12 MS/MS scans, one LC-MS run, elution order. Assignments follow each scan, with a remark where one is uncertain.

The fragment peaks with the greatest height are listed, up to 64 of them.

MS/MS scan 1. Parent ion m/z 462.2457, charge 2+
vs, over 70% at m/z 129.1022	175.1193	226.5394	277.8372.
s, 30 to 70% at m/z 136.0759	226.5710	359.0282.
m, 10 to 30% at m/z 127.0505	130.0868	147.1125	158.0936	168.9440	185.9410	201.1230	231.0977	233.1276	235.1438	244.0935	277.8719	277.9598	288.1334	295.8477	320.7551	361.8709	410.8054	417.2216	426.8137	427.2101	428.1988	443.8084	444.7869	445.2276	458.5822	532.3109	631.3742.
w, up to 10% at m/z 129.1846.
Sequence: unassigned

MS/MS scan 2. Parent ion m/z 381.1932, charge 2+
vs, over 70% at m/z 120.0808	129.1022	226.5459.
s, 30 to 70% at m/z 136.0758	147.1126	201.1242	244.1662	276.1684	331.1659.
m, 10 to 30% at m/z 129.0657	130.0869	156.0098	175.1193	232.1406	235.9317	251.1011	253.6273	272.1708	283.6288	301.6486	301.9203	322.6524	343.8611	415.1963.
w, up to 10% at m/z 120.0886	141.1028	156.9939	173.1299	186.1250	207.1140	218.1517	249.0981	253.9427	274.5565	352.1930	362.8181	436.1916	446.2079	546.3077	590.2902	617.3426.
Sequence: no peptide assigned

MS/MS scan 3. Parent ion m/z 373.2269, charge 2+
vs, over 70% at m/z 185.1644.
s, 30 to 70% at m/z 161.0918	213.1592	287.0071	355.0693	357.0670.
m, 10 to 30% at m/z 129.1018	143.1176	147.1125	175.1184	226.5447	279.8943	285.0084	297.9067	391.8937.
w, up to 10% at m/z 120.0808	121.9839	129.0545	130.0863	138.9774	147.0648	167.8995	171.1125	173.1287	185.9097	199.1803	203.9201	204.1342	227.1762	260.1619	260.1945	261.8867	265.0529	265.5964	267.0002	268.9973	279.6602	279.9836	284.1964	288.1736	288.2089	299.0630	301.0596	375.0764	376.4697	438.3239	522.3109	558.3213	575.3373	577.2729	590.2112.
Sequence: unidentified

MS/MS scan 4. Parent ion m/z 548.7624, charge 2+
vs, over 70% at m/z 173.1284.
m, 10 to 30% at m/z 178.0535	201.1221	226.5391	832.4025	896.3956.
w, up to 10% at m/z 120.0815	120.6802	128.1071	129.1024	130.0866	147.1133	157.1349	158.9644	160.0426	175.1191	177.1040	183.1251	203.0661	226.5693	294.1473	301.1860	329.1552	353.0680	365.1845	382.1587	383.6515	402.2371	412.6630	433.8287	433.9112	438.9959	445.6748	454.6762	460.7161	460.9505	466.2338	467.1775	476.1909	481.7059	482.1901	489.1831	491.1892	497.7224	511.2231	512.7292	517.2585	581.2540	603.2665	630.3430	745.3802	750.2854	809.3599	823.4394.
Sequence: none found

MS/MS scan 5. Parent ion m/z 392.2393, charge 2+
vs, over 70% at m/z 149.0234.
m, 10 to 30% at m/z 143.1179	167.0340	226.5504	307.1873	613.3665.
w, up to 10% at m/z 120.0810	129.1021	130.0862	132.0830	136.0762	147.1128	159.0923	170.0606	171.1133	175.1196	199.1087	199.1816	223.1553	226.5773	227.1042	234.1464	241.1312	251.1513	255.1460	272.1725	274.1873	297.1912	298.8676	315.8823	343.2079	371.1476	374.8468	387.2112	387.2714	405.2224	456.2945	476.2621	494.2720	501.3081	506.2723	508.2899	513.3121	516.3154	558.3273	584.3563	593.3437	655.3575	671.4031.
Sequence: AVPELVR
Reliability: strong, 85%
Chemical formula: C35H62N10O10; Theoretical neutral mass: 782.4650 Da; Bonds covered: 5 of 6; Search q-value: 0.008
Fragment annotation:
ion	m/z
y1 +R	175.1196
y2 +V	274.1873
y3 +L	387.2714
y4 +E	516.3154
y5 +P	613.3665
y5++	307.1873
b2 +AV	171.1133
a2	143.1179
Probably co-isolated: HIATAVAGLAPR (3+), giving b2 251.1513, y2 272.1725, y3 343.2079, y4 456.2945, b5 494.2720, y5 513.3121, y6 584.3563, b6 593.3437

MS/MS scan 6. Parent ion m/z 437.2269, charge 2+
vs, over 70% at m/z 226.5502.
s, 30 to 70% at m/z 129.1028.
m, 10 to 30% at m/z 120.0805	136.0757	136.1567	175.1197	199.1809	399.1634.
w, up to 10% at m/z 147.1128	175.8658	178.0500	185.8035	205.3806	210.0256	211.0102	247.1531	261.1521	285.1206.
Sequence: not identified

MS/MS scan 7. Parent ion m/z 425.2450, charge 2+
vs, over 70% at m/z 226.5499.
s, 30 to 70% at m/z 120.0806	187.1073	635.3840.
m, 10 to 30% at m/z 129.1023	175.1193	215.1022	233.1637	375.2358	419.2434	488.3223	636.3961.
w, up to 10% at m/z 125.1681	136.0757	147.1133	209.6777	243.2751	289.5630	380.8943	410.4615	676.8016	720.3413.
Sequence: DVFISLR
Reliability: moderate, 80%
Fragment annotation:
ion	m/z
y1 +R	175.1193
y3 +SL	375.2358
y4 +I	488.3223
y5 +F	635.3840
b2 +DV	215.1022
a2	187.1073
imm(F)	120.0806

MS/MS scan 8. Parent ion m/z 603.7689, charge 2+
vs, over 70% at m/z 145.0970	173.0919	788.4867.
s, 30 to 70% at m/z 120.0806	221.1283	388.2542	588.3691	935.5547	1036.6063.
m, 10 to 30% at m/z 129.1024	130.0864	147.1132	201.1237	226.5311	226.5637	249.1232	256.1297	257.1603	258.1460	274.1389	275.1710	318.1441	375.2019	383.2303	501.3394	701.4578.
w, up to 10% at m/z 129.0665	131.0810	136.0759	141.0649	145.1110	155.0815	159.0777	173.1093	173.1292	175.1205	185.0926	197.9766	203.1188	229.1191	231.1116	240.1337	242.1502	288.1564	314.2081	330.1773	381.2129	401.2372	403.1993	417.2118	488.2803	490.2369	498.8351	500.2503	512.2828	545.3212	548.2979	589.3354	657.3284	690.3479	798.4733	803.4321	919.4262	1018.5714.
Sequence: ASEDFFESFK
Reliability: moderate, 70%
Fragment annotation:
ion	m/z
y1 +K	147.1132
y3 +SF	381.2129
y5 +FE	657.3284
y7 +DF	919.4262
b2 +AS	159.0777
y1-H2O	129.1024
y1-NH3	130.0864
b2-H2O	141.0649
a2	131.0810
imm(F)	120.0806

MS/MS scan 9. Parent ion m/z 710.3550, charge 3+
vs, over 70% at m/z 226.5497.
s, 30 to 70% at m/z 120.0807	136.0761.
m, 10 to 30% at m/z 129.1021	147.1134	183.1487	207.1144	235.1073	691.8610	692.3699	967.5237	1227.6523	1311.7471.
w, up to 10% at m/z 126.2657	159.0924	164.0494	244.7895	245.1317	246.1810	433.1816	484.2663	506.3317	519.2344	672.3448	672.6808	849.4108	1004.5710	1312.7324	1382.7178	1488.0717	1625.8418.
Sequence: AYFTTYPGVWHQGDFIVK
Reliability: strong, 90%
Chemical formula: C104H141N23O26; Theoretical neutral mass: 2128.0418 Da; Bonds covered: 5 of 17; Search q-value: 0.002
Fragment annotation:
ion	m/z
y1 +K	147.1134
y2 +V	246.1810
y4 +FI	506.3317
y12	1382.7178
y12++	691.8610
b2 +AY	235.1073
y1-H2O	129.1021
a2	207.1144
imm(F)	120.0807
imm(Y)	136.0761
imm(W)	159.0924

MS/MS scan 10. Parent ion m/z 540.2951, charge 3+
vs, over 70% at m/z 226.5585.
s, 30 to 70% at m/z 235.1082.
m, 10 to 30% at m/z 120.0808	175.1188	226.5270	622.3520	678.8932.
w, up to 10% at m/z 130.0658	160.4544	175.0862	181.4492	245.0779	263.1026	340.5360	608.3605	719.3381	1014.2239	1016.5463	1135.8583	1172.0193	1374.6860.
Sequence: no confident match

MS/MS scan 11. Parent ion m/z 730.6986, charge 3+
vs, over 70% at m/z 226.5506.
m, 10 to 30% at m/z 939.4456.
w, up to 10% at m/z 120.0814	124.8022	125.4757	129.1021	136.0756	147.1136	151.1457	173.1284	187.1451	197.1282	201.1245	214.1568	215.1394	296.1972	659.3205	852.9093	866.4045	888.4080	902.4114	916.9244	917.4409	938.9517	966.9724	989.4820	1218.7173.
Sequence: unassigned

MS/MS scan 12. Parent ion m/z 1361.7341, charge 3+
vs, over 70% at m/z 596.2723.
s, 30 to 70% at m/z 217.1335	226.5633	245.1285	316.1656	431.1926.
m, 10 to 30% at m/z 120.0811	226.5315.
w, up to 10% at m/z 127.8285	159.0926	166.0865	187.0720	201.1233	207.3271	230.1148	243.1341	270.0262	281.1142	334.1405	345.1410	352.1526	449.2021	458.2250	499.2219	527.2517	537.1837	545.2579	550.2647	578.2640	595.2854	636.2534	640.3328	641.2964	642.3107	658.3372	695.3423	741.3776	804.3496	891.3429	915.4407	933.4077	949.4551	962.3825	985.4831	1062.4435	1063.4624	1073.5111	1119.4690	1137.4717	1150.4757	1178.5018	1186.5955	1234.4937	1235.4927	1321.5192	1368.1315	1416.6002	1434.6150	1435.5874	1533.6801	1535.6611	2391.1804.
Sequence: unassigned

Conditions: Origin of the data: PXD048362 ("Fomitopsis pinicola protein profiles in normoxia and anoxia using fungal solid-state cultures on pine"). The specimen is from Fomitopsis pinicola. Shotgun proteomics compared the brown-rot fungus Fomitopsis pinicola grown in solid-state culture on pine wood under normoxia (air) and anoxia (nitrogen). The aim was to characterise the molecular changes, including wood-degrading enzymes, induced by each atmosphere. The peptides come from proteins digested with trypsin. The mass spectrometer used for acquisition was Orbitrap Exploris 480.